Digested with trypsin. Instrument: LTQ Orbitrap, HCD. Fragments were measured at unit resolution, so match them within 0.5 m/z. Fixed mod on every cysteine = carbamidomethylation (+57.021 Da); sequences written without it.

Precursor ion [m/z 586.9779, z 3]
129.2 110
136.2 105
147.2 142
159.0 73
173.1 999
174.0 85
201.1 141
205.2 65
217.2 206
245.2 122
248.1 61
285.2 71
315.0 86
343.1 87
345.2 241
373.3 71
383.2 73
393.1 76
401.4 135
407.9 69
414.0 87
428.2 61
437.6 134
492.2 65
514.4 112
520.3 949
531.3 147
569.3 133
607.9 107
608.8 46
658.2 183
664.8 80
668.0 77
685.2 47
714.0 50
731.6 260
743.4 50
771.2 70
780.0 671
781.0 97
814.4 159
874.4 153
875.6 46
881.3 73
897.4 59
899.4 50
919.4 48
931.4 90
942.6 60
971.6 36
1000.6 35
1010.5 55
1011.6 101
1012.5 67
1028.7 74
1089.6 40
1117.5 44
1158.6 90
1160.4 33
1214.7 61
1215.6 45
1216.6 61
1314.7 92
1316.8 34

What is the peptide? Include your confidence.
1) TVPFGVFHETIWPTK, almost certain

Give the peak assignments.
173.1 is a_2, 520.3 is y_13^3, 780.0 is y_13^2, 731.6 is y_12^2, 345.2 is y_3, 658.2 is y_11^2, 874.4 is y_7, 531.3 is y_4, 147.2 is y_1, 201.1 is b_2, 437.6 is y_7^2, 129.2 is y_1-18, 1011.6 is y_8, 1314.7 is y_11, 1158.6 is y_9, 159.0 is imm(W), 373.3 is y_6^2, 1012.5 is y_8+i, 248.1 is y_2, 875.6 is y_7+i

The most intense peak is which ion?
The peak at m/z 173.1 belongs to a_2, i.e. the first 2 residues (TV), charge 1+, minus CO.

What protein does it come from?
Cytochrome P450 2AA4 (cyp2aa4, A0A8M1N004), residues 367 to 381.

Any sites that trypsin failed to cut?
None present.